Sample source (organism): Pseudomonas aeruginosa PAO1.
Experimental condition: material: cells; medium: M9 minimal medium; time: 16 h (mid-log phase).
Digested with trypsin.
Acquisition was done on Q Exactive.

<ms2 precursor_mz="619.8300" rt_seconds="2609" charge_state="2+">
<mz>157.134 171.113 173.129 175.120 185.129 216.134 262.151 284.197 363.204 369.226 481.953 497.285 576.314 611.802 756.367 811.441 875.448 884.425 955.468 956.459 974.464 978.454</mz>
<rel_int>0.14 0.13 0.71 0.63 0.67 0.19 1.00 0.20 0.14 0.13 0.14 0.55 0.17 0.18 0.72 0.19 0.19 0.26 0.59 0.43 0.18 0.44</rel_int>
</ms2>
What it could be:
#1 LAVAQGSDQPPR (confidence 99%)
Mods: none
Molecular formula: C52H87N17O18
Mass error: +3.2 ppm
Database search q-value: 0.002
Protein match: Cytosol aminopeptidase (pepA, O68822)
Location: 234-245
Protein's organism: Pseudomonas aeruginosa
Neutral mass: 1237.645 Da
Termini: one end was not made by the enzyme
Order not fixed by the main ion series: L1-A2, G6-D8
Peak annotations: [(157.134, "a2"), (171.113, "int. AV"), (175.120, "y1"), (185.129, "b2"), (284.197, "b3"), (369.226, "y3"), (497.285, "y4"), (756.367, "y7"), (884.425, "y8"), (955.468, "y9")]